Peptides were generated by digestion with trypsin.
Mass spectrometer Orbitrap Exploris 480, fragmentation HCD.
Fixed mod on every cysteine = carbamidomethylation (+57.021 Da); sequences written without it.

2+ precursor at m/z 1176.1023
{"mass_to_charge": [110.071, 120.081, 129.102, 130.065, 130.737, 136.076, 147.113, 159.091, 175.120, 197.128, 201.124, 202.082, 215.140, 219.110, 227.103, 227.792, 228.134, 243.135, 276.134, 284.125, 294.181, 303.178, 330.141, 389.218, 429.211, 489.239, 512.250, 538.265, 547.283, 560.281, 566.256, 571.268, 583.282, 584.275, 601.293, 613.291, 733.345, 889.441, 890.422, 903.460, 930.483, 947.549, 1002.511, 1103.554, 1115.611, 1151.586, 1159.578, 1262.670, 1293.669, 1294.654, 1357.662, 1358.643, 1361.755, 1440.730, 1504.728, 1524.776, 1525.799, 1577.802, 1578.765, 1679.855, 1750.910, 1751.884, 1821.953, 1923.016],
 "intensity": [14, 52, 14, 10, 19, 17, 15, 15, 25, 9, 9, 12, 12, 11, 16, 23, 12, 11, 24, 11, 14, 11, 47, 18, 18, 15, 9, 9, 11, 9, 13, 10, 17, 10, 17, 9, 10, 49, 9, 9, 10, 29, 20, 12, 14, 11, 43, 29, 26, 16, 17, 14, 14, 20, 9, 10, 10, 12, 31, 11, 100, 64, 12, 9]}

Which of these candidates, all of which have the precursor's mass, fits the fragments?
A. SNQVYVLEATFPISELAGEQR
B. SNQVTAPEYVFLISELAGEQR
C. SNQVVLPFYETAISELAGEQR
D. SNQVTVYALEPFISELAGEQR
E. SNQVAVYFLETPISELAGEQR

B, which is SNQVTAPEYVFLISELAGEQR.

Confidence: 0.99
Peaks accounted for: 175.12 y1 | 303.18 y2 | 489.24 y4 | 560.28 y5 | 889.44 y8 | 1002.51 y9 | 1115.61 y10 | 1262.67 y11 | 1361.76 y12 | 1524.78 y13 | 1750.91 y15 | 1821.95 y16 | 1923.02 y17 | 202.08 b2 | 330.14 b3 | 429.21 b4 | 601.29 b6 | 512.25 b5-H2O | 583.28 b6-H2O | 584.28 b6-NH3 | 201.12 int VT | 215.14 int EL-CO | 227.10 int PE | 228.13 int QV | 243.14 int EL | 120.08 Imm-F | 136.08 Imm-Y